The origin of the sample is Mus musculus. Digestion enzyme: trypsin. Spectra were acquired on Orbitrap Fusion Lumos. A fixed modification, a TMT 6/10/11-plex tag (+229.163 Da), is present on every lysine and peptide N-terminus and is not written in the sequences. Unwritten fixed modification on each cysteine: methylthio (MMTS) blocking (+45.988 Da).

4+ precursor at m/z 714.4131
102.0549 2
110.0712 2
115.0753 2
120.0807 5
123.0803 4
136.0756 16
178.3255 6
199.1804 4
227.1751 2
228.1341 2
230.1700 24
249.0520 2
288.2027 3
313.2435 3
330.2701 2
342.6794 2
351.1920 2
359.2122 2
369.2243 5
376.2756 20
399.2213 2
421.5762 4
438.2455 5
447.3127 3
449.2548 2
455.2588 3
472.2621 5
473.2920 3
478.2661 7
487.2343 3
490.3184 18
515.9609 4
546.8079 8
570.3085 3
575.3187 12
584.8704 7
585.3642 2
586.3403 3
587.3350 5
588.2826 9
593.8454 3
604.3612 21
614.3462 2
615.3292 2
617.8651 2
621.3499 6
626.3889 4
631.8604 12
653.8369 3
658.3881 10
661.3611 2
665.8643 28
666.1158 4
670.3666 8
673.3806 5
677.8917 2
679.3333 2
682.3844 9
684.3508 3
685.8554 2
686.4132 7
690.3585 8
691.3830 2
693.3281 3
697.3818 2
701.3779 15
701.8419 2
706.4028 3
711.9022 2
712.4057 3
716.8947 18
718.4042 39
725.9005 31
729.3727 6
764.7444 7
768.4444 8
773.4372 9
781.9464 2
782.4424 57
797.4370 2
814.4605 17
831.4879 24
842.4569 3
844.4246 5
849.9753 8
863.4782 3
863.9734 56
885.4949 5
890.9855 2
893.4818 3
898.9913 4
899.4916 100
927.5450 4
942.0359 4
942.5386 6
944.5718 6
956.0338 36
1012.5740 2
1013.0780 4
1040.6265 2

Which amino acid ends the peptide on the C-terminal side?
K, that is, lysine.

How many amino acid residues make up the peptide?
A total of 19 residues.

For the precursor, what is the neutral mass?
With 1.00728 as the proton mass, (m/z − 1.00728) × 4 = 2853.623 Da.

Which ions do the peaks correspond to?
376.2756 [y1], 490.3184 [y2], 604.3612 [y3], 718.4042 [y4], 831.4879 [y5], 944.5718 [y6], 359.2122 [b1], 588.2826 [b3], 546.8079 [b5²⁺], 575.3187 [b6²⁺], 631.8604 [b7²⁺], 682.3844 [b8²⁺], 725.9005 [b9²⁺], 782.4424 [b10²⁺], 863.9734 [b11²⁺], 899.4916 [b12²⁺], 956.0338 [b13²⁺], 1012.5740 [b14²⁺], 473.2920 [y2-NH3], 587.3350 [y3-NH3], 701.3779 [y4-NH3], 351.1920 [y4-NH3²⁺], 814.4605 [y5-NH3], 927.5450 [y6-NH3], 1040.6265 [y7-NH3], 673.3806 [b8-H2O²⁺], 716.8947 [b9-H2O²⁺], 773.4372 [b10-H2O²⁺], 890.9855 [b12-NH3²⁺], 199.1804 [internal-LI-CO], 227.1751 [internal-LI], 228.1341 [internal-LN], 455.2588 [internal-ILNN], 102.0549 [imm(E)], 120.0807 [imm(F)], 136.0756 [imm(Y)], 230.1700 [intact tag], 1013.0780 [b14²⁺ 13C]

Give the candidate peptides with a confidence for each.
1. ENDFKGLTSLYALILNNNK | 99%